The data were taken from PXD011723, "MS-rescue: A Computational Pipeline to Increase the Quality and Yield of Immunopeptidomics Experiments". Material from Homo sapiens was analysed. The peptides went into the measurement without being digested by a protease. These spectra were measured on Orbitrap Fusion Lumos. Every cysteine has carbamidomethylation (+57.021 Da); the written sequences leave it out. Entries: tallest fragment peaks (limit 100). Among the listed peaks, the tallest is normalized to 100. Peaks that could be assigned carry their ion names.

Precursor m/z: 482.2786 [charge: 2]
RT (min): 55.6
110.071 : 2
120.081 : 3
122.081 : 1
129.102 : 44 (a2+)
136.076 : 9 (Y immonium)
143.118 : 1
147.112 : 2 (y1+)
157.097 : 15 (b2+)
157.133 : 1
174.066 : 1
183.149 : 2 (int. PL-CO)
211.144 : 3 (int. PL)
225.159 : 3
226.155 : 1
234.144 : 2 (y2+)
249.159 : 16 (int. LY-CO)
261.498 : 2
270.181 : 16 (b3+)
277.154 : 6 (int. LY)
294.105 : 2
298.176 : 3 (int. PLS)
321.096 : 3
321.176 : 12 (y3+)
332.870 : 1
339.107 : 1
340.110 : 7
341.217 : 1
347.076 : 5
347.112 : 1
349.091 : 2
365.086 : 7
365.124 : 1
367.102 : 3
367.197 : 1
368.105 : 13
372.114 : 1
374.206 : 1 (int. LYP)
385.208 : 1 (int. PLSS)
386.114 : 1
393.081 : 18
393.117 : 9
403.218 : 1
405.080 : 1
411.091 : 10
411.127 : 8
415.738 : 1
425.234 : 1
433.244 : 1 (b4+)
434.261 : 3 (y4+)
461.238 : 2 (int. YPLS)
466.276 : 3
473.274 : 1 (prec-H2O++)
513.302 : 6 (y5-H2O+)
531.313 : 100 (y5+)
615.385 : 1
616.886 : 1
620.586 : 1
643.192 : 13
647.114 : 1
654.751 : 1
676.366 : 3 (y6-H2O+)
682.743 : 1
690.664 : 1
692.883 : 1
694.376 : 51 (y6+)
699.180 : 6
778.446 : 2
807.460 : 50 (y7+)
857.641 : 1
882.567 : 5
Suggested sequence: GVLYPLSSK (0.99)
Modified residues: none
Molecular formula: C45H74N10O13
Error: -1.1 ppm
Explained intensity: 69%
Organism: Homo sapiens
Precursor neutral mass: 962.543 Da
Residues whose order the peaks leave open: G1-V2